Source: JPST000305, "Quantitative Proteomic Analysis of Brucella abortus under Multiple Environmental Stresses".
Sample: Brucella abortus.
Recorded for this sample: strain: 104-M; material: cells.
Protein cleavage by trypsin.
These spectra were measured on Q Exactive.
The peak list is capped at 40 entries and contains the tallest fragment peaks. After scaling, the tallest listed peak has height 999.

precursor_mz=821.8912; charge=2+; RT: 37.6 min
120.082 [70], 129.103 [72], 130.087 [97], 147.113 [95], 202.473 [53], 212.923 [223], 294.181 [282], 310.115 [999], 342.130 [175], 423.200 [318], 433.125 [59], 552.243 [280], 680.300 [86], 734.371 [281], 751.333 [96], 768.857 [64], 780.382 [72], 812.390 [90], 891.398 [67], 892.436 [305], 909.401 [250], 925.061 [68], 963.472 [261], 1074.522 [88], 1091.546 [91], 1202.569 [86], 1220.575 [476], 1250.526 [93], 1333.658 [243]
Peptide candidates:
  DGHIEQAGTPDEVFK 99%
Formula: C71H107N19O26
Monoisotopic mass: 1641.7635 Da
Precursor error: +2.7 ppm
Cleavages seen: 9 of 14
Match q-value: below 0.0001
From protein: Sugar ABC transporter, ATP-binding protein (BruAb1_0233, Q57FE4)
Protein positions: 209-223
Taxon: Brucella abortus
Observed mass: 1641.768 Da
Residues the ladder does not order: D1-H3, G8-T9, P10-E12
Annotated peaks: 147.113 is y1 | 294.181 is y2 | 734.371 is y6 | 892.436 is y8 | 963.472 is y9 | 1091.546 is y10 | 1220.575 is y11 | 1333.658 is y12 | 310.115 is b3 | 423.200 is b4 | 552.243 is b5 | 680.300 is b6 | 751.333 is b7 | 909.401 is b9 | 1250.526 is b12 | 129.103 is y1-18 | 130.087 is y1-17 | 1074.522 is y10-17 | 1202.569 is y11-18 | 891.398 is b9-18 | 342.130 is int PDE | 120.082 is immonium F